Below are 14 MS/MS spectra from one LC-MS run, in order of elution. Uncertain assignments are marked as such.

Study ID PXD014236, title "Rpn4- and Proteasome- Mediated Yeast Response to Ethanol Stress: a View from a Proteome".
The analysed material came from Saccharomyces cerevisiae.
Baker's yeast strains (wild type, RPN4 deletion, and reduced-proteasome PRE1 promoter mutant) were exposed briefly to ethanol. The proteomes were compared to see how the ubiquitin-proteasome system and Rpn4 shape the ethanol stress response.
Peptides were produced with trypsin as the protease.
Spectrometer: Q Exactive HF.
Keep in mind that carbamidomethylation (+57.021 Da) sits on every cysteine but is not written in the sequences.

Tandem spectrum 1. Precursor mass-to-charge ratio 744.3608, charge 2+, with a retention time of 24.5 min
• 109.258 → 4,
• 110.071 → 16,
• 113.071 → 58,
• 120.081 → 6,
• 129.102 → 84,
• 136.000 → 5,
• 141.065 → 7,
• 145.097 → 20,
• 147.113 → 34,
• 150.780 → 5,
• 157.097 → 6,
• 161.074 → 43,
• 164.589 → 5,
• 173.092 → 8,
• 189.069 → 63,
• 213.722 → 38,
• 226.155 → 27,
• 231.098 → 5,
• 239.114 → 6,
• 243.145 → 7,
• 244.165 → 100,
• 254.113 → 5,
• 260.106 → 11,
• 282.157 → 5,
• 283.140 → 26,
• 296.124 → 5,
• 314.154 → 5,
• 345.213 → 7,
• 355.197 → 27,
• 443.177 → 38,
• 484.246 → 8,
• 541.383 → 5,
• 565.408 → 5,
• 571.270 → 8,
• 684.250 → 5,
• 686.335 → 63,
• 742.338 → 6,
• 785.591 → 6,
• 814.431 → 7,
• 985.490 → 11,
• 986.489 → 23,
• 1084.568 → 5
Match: GMASGVGNKPSEEPK, probability 0.99
Elemental formula: C61H102N18O23S
Intensity explained: 64%
Organism: Saccharomyces cerevisiae
Order not fixed by the main ion series: G1-M2, S4-G5, G7-N8, P10-E13
Fragment annotation: y1 147.113; y2 244.165; y6 686.335; y7 814.431; y9 985.490; y10 1084.568; b2 189.069; b3 260.106; y1-18 129.102; y2-18 226.155; y3-18 355.197; y5-18 571.270; a2 161.074; internal GV 157.097; internal NK 243.145; internal PSEE 443.177

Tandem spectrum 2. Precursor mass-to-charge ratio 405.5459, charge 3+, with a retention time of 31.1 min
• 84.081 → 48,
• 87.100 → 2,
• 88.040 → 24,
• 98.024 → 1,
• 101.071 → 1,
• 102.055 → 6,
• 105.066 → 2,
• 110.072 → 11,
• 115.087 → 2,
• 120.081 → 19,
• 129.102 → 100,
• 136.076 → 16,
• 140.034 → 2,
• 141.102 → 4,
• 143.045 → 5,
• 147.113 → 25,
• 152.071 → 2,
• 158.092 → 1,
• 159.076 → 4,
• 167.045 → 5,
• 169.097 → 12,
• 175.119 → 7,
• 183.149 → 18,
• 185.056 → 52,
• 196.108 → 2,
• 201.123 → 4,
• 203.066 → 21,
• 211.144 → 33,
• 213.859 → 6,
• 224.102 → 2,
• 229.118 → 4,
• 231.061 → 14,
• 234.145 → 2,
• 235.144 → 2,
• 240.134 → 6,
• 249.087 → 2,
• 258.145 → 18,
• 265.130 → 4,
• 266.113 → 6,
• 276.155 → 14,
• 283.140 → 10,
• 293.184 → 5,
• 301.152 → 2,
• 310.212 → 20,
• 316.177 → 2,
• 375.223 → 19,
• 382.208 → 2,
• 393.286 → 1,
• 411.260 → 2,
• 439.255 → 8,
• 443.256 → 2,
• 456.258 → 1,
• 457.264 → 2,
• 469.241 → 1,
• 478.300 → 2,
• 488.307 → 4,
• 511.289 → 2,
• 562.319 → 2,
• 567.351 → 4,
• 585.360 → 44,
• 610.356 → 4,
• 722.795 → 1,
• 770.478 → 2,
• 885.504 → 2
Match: DDVDGKPLVEK, probability 0.99
Elemental formula: C52H87N13O20
Intensity explained: 58%
Order not fixed by the main ion series: G5-K6
Fragment annotation: y1 147.113; y2 276.155; y3 375.223; y4 488.307; y5 585.360; y5^2 293.184; y7 770.478; y8 885.504; y8^2 443.256; b2 231.061; y1-18 129.102; y2-18 258.145; y5-18 567.351; a1 88.040; a2 203.066; internal DGK 301.152; internal PLV 310.212; internal PLVE 439.255; imm(K-17) 84.081; imm(E) 102.055

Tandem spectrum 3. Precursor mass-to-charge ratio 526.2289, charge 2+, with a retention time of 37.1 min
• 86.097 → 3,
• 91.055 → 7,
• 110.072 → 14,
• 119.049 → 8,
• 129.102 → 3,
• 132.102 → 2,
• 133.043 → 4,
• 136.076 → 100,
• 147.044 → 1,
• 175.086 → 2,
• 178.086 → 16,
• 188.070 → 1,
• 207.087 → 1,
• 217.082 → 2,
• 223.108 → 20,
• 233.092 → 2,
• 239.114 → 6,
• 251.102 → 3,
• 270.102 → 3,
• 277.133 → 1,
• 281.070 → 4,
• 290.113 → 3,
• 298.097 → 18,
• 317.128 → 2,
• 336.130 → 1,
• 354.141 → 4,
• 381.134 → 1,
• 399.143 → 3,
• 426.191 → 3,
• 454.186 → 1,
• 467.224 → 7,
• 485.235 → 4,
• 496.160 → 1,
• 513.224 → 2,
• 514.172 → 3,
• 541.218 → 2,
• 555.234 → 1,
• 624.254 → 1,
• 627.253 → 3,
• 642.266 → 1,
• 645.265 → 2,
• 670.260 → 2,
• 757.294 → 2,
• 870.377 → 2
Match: YSGVCHTDL, probability 0.80
Fragment annotation: y1 132.102; y4 485.235; y5 645.265; b2 251.102; y4-18 467.224; y5-18 627.253; y8-18 870.377; b2-18 233.092; b3-18 290.113; a2 223.108; internal TD 217.082; internal HT 239.114; internal CH-28 270.102; internal CH 298.097; internal GVC 317.128; internal HTD-18 336.130; internal HTD 354.141; internal CHT-18 381.134; internal CHT 399.143; internal GVCH 454.186; internal CHTD 514.172; imm(L/I) 86.097; imm(H) 110.072; imm(C(cam)) 133.043; imm(Y) 136.076

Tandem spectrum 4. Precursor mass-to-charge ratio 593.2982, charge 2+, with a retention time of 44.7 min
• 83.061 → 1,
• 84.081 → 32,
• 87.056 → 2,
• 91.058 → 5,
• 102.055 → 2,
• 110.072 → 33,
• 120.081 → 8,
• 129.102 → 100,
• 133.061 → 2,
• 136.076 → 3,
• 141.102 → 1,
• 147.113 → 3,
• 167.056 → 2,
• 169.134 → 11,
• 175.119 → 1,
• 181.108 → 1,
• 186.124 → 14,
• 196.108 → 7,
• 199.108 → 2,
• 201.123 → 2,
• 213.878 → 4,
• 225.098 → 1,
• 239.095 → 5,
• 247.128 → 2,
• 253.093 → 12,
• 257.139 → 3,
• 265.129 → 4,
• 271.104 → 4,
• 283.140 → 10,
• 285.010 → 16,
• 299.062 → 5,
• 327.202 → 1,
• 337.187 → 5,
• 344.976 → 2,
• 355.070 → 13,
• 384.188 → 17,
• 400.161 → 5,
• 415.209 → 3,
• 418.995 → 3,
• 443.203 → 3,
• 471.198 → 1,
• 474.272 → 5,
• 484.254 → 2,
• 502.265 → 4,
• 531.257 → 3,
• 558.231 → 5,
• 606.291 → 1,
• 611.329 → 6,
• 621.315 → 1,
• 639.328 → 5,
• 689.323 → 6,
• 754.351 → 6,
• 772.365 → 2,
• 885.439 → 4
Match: DGKPVSAFHDI, probability 0.75
Fragment annotation: y2 247.128; y3 384.188; y4 531.257; y6 689.323; y8 885.439; b3-18 283.140; internal FHD 400.161; internal SAFH 443.203; internal AFHD 471.198; internal PVSAF 502.265; internal PVSAFH 639.328; imm(K-17) 84.081; imm(H) 110.072; imm(F) 120.081

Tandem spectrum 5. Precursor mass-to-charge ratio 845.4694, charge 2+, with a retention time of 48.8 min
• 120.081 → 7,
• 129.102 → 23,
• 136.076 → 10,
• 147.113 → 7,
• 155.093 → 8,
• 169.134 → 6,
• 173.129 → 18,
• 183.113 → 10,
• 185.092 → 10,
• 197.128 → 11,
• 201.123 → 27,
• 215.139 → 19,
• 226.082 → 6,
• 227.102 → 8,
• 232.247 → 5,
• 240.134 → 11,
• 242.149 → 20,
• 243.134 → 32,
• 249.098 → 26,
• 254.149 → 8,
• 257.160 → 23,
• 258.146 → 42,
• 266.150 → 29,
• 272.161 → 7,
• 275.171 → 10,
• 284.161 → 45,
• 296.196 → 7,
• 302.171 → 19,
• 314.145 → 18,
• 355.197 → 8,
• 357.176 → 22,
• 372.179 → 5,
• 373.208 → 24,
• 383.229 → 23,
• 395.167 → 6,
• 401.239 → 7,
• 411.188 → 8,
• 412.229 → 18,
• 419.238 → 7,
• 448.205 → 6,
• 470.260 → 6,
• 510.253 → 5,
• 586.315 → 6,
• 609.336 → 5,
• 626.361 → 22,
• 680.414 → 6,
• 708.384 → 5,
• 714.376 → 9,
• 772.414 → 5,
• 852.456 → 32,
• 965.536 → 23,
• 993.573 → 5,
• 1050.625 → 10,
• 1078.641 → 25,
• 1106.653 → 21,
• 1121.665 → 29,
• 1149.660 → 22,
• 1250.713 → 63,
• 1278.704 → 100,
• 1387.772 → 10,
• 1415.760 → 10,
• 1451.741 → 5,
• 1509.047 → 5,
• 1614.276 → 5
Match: GDIALRPEILAEHQK, probability 0.99
Elemental formula: C74H124N22O23
Intensity explained: 46%
Organism: Saccharomyces cerevisiae
Order not fixed by the main ion series: G1-A4, P7-E8, L10-A11
Fragment annotation: y1 147.113; y2 275.171; y3 412.229; b4 357.176; b5 470.260; b6 626.361; b8 852.456; b9 965.536; b11 1149.660; b12 1278.704; b13 1415.760; b13^2 708.384; b14^2 772.414; y1-18 129.102; y2-18 257.160; y12-17 1387.772; b6-17 609.336; a3 258.146; a11 1121.665; a12 1250.713; internal EHQ 395.167

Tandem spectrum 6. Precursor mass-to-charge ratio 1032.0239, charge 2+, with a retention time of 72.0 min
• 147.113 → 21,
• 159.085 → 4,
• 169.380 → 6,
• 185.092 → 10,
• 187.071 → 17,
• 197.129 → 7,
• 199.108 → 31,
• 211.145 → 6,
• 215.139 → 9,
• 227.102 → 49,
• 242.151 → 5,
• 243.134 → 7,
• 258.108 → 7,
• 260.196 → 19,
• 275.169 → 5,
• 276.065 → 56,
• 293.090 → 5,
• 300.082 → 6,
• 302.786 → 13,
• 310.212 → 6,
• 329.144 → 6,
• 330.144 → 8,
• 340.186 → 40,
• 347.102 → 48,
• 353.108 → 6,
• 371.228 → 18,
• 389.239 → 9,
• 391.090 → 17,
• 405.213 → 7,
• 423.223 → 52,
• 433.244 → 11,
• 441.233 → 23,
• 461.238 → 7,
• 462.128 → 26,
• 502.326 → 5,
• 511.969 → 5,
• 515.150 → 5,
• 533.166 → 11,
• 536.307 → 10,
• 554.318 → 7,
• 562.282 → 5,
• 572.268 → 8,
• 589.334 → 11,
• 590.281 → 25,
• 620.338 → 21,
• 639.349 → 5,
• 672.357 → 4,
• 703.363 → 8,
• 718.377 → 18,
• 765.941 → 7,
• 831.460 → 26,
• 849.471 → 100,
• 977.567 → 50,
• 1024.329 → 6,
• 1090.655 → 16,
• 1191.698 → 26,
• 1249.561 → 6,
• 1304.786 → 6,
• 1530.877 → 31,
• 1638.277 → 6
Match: ADCDAPELTIKPSYIELK, probability 0.99
Elemental formula: C91H147N21O31S
Intensity explained: 74%
Organism: Saccharomyces cerevisiae
Order not fixed by the main ion series: A1-D2, P6-E7, P12-Y14
Fragment annotation: y1 147.113; y2 260.196; y3 389.239; y4 502.326; y7 849.471; y8 977.567; y9 1090.655; y10 1191.698; y11 1304.786; y13 1530.877; y13^2 765.941; b2 187.071; b3 347.102; b4 462.128; b5 533.166; y3-18 371.228; y7-18 831.460; b5-18 515.150; internal PS 185.092; internal LT-18 197.129; internal PE-28 199.108; internal LT 215.139; internal PE 227.102; internal EL 243.134; internal DC 276.065; internal PEL 340.186; internal DCD 391.090; internal PELT 441.233; internal PSYI 461.238; internal PELTI 554.318; internal PSYIE 590.281; internal PSYIEL 703.363

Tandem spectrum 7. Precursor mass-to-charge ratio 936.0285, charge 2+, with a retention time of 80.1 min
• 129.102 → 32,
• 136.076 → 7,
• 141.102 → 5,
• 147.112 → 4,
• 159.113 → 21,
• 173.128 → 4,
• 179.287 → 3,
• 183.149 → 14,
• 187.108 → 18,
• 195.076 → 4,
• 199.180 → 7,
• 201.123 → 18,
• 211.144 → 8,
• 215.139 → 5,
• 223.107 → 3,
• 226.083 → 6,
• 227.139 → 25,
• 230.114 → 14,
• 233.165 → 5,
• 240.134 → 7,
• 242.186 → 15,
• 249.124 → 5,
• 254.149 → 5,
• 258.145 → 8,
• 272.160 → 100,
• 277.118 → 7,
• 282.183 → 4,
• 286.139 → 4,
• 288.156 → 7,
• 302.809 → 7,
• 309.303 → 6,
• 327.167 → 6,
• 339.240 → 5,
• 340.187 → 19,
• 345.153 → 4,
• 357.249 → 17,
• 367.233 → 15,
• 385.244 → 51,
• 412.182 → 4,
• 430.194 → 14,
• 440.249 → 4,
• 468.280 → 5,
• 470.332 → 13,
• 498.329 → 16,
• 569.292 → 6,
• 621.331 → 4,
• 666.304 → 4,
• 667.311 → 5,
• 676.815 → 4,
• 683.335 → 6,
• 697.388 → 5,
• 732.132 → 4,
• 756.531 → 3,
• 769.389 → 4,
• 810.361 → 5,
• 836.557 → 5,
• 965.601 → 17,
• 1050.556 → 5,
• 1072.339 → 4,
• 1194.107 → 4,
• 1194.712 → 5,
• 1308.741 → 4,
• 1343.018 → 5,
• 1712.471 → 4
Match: SALLLKPLETQNSGLSVT, probability 0.85
Elemental formula: C82H143N21O28
Intensity explained: 51%
Organism: Saccharomyces cerevisiae
Order not fixed by the main ion series: S1-L3, K6-L8, T10-Q11, S13-T18
Fragment annotation: b3 272.160; b4 385.244; b5 498.329; b8 836.557; b9 965.601; b11 1194.712; b12 1308.741; y2-18 201.123; y3-18 288.156; b3-18 254.149; b4-18 367.233; a4 357.249; a5 470.332; internal SGL-18 240.134; internal SGL 258.145; internal LKP 339.240; internal PLE 340.187; internal KPLE 468.280; internal PLETQ 569.292; internal PLETQN 683.335

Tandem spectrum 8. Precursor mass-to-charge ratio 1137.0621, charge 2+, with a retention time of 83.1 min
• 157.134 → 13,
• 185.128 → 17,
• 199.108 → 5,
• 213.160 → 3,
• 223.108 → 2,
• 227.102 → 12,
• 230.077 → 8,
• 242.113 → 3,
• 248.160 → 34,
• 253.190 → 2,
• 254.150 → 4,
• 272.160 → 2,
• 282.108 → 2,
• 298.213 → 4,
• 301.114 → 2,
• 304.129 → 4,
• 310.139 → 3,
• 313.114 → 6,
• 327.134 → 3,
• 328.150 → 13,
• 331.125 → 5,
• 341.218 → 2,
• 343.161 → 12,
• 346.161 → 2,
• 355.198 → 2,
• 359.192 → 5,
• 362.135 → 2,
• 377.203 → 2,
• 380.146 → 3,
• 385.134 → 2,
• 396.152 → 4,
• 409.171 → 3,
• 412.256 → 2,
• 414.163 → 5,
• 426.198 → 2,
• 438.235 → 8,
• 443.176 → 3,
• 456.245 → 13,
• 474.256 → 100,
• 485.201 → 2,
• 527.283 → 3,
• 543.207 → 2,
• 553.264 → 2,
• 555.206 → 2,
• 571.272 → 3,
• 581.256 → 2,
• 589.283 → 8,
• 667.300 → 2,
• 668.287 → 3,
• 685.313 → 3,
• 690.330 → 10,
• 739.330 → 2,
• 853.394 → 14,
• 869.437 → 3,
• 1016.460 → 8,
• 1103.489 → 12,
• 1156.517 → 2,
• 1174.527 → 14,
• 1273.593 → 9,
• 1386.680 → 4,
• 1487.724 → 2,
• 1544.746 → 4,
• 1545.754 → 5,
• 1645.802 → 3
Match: ALINDTTGTLVASYYTDPETK, probability 0.99
Elemental formula: C100H157N23O37
Intensity explained: 88%
Organism: Saccharomyces cerevisiae
Order not fixed by the main ion series: A1-L2, T20-K21
Fragment annotation: y2 248.160; y3 377.203; y4 474.256; y5 589.283; y6 690.330; y7 853.394; y8 1016.460; y9 1103.489; y10 1174.527; y11 1273.593; y12 1386.680; y13 1487.724; y14 1544.746; y15 1645.802; b2 185.128; b3 298.213; b4 412.256; b5 527.283; y3-18 359.192; y4-18 456.245; y5-18 571.272; y10-18 1156.517; b9-18 869.437; a2 157.134; internal PE-28 199.108; internal LV 213.160; internal PE 227.102; internal ND 230.077; internal GTL-18 254.150; internal GTL 272.160; internal PET-18 310.139; internal NDT-18 313.114; internal YY 327.134; internal PET 328.150; internal NDT 331.125; internal LIN 341.218; internal IND 343.161; internal YTD-18 362.135; internal YTD 380.146; internal SYY 414.163; internal TDPE 443.176; internal ASYY 485.201; internal YYTD 543.207; y14 iso1 1545.754

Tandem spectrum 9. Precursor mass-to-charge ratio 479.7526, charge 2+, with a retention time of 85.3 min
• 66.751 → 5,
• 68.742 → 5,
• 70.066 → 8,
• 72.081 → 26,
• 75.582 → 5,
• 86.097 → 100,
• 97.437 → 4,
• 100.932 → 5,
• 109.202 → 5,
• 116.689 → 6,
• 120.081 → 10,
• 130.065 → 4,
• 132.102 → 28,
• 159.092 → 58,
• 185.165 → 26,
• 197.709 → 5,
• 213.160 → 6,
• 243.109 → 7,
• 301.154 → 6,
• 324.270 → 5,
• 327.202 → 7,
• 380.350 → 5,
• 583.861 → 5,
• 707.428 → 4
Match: VINAGADWL, probability 0.25
Fragment annotation: y1 132.102; b2 213.160; b3 327.202; a2 185.165; internal NAG 243.109; imm(V) 72.081; imm(L/I) 86.097; imm(W) 159.092

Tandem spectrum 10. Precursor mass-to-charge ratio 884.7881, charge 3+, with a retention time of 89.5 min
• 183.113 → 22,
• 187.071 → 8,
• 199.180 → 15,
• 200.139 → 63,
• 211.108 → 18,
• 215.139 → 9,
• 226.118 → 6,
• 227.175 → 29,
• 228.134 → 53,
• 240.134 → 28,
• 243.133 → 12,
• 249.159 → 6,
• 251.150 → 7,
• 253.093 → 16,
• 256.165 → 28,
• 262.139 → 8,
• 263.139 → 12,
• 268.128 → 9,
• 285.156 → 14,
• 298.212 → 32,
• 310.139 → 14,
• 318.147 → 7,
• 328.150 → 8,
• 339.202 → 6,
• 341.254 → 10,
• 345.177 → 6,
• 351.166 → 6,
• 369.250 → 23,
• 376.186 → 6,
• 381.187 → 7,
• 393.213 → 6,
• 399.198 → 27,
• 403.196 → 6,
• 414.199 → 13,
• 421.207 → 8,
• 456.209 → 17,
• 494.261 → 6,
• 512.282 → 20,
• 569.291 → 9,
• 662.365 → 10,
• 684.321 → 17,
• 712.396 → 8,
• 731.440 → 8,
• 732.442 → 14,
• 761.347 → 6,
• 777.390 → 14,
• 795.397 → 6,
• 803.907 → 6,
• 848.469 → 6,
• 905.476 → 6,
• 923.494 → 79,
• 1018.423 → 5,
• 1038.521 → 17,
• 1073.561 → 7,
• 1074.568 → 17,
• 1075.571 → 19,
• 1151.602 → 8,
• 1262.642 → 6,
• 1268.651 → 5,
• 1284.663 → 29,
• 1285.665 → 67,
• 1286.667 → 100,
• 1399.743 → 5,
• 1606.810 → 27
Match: NLGEVGTVYIPTEQIDPNSILHDK, probability 0.90
Elemental formula: C117H186N30O40
Intensity explained: 44%
Organism: Saccharomyces cerevisiae
Order not fixed by the main ion series: N1-L2, V5-I10, P11-Q14, P17-N18, S19-I20, D23-K24
Fragment annotation: y2 262.139; y3 399.198; y4 512.282; y6 712.396; y8 923.494; y9 1038.521; y10 1151.602; y14 1606.810; y14^2 803.907; b2 228.134; b3 285.156; b4 414.199; y3-18 381.187; y8-18 905.476; y11-17 1262.642; y14-17^2 795.397; b2-17 211.108; b3-17 268.128; a2 200.139; internal PTE-18 310.139; internal PTE 328.150; internal GTVY 421.207; internal PTEQ 456.209; internal PTEQI 569.291; internal PNSILH 662.365; internal PTEQID 684.321

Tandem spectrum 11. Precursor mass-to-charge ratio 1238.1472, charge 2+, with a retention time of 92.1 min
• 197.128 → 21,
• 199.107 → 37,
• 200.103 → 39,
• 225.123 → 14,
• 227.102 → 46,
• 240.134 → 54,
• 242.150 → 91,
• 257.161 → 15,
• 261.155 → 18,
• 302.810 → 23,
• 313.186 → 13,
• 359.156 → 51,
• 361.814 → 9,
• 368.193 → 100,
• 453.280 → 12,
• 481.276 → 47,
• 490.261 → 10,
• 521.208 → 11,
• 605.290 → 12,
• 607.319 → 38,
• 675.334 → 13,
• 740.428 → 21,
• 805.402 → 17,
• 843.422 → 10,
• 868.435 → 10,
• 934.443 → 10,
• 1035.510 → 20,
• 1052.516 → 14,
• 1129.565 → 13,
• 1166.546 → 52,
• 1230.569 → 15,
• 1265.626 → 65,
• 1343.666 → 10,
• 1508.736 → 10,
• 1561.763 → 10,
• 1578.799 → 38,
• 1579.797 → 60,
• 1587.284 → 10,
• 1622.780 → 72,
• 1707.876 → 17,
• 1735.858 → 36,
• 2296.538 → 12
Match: LQVEHPTTEMVSGVNLPAAQLQI, probability 0.90
Elemental formula: C108H179N29O35S
Intensity explained: 55%
Organism: Saccharomyces cerevisiae
Order not fixed by the main ion series: L1-Q2, V3-H5, P6-E9, S12-V14, P17-I23
Fragment annotation: y7 740.428; b2 242.150; b5 607.319; b9 1035.510; b10 1166.546; b11 1265.626; b14 1508.736; b15 1622.780; b16 1735.858; b16^2 868.435; b2-17 225.123; a16 1707.876; internal PAA 240.134; internal AQL 313.186; internal PAAQ 368.193; internal PAAQL 481.276

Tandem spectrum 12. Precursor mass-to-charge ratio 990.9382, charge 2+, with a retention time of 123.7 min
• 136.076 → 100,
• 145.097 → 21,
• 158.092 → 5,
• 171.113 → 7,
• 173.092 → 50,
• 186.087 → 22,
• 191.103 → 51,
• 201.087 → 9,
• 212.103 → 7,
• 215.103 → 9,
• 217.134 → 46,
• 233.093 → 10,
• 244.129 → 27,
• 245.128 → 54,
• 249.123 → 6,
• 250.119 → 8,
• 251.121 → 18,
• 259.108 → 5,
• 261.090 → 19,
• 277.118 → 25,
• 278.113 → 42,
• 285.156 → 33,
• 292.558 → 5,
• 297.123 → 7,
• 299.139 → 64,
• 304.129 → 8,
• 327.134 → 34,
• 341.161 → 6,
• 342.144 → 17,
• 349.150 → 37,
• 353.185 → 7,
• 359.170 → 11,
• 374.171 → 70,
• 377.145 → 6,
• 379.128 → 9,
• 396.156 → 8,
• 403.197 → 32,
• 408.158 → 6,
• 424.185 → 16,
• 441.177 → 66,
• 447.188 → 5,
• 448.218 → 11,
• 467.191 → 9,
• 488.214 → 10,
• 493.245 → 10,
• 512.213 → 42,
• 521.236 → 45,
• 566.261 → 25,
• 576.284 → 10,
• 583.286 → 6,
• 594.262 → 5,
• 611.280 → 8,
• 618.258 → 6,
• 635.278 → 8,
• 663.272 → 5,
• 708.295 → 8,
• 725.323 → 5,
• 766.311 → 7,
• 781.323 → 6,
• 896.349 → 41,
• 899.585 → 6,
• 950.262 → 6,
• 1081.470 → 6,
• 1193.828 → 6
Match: YYNAVNPFEFMEDVATA, probability 0.85
Elemental formula: C91H125N19O29S
Intensity explained: 56%
Organism: Saccharomyces cerevisiae
Order not fixed by the main ion series: P7-A15, T16-A17
Fragment annotation: y2 191.103; b2 327.134; b3 441.177; b4 512.213; b5 611.280; b6 725.323; y2-18 173.092; y3-18 244.129; b6-17 708.295; b9-17 1081.470; a2 299.139; a5 583.286; internal NAV 285.156; internal YNA 349.150; internal NPF 359.170; internal PFE 374.171; internal EFM 408.158; internal FEF 424.185; internal YNAV 448.218; internal NPFE 488.214; internal PFEF 521.236; internal PFEFME 781.323; imm(Y) 136.076

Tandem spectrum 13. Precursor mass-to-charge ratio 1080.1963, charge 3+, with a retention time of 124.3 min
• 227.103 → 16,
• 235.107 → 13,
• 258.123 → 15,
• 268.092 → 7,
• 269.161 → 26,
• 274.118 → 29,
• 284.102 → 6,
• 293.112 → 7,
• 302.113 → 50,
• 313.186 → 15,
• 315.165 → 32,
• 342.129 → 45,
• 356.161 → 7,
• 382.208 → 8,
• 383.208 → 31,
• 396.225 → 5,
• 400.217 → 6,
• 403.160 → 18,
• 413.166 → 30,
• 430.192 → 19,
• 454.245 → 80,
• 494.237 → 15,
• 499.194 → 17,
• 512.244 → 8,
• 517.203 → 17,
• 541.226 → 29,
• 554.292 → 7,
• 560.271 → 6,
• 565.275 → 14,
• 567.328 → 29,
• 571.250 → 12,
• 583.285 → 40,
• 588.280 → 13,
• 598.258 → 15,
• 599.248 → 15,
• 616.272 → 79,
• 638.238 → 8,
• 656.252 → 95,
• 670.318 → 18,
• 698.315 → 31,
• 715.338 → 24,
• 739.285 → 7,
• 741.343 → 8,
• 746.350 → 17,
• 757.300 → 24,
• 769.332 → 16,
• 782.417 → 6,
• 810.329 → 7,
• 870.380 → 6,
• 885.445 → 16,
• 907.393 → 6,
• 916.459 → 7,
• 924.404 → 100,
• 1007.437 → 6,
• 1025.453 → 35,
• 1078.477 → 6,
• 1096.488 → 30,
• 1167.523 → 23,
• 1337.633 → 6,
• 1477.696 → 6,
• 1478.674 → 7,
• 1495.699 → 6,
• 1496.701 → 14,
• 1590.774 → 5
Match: DWTNVVVAYEPVWAIGTGLAATPEDAQDIH, probability 0.99
Elemental formula: C147H216N36O47
Intensity explained: 84%
Organism: Saccharomyces cerevisiae
Order not fixed by the main ion series: D1-W2, V7-A8, Y9-I15, G16-T17, G18-L19, P23-E24, Q27-D28, I29-H30
Fragment annotation: y2 269.161; y4 512.244; y5 583.285; y6 698.315; y8 924.404; y9 1025.453; y10 1096.488; y11 1167.523; y13 1337.633; y15 1495.699; b2 302.113; b3 403.160; b4 517.203; b5 616.272; b6 715.338; b8 885.445; y4-18 494.237; y5-18 565.275; y7-17 810.329; y9-18 1007.437; y10-18 1078.477; y15-18 1477.696; y15-17 1478.674; y16-18 1590.774; b2-18 284.102; b4-18 499.194; b5-18 598.258; b5-17 599.248; a2 274.118; a5 588.280; internal EP 227.103; internal AY 235.107; internal WA 258.123; internal YE 293.112; internal NVV 313.186; internal TNV 315.165; internal PED 342.129; internal PVW 383.208; internal PEDA 413.166; internal PVWA 454.245; internal PEDAQ 541.226; internal PVWAI 567.328; internal PEDAQD 656.252

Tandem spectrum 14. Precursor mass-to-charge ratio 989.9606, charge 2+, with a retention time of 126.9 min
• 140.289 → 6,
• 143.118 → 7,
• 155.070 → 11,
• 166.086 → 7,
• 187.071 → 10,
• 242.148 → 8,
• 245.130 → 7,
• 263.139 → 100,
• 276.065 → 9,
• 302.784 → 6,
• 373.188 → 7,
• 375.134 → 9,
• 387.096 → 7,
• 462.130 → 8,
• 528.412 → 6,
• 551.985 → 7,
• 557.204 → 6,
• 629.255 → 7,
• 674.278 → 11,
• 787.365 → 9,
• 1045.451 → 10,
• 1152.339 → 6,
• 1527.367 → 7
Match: LGECDVIEEIMLGEQPF, probability 0.90
Elemental formula: C86H135N19O30S2
Intensity explained: 74%
Organism: Saccharomyces cerevisiae
Order not fixed by the main ion series: L1-V6, I10-Q15
Fragment annotation: y1 166.086; y2 263.139; b6 674.278; b7 787.365; b9 1045.451; y2-18 245.130; y3-18 373.188; b5-18 557.204; a2 143.118; internal GE 187.071; internal CD 276.065; internal CDV 375.134; internal GECD 462.130